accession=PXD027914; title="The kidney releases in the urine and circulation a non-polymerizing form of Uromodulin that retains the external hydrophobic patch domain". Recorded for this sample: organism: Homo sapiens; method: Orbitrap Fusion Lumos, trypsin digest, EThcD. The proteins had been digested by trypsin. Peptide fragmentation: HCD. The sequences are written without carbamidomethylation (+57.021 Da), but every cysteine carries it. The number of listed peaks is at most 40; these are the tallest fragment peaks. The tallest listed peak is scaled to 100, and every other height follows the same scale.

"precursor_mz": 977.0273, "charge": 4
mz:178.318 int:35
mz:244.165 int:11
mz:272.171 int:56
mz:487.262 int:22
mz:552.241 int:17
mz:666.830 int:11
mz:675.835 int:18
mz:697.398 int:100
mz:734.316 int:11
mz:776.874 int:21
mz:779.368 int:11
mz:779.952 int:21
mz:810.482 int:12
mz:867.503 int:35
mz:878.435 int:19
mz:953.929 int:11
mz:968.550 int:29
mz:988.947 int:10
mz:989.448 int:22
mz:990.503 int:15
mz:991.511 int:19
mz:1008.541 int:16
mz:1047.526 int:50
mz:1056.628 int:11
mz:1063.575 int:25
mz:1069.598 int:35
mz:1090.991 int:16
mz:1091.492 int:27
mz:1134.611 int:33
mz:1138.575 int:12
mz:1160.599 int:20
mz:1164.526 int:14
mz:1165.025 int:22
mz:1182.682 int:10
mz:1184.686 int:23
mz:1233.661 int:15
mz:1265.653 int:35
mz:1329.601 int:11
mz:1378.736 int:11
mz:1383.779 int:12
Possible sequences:
* ALHDDPLLDGLLALCALHQKPASAAMLTTGLPLPSQR - strong
PTMs: only the fixed ones | Elemental formula: C172H286N48O51S2 | Observed mass: 3904.080 Da
Peak labels:
487.262 → y4
552.241 → b5
697.398 → y6
810.482 → y7
867.503 → y8
968.550 → y9
1069.598 → y10
1160.599 → b11
1182.682 → y11
Probable second peptide in the scan: FM[Oxidation]GPEGVGNDSISQIAQGASEGLLVTLPK [z=3] - y2 244.165, b7 734.316, y10 1056.628, y12 1184.686, y14 1383.779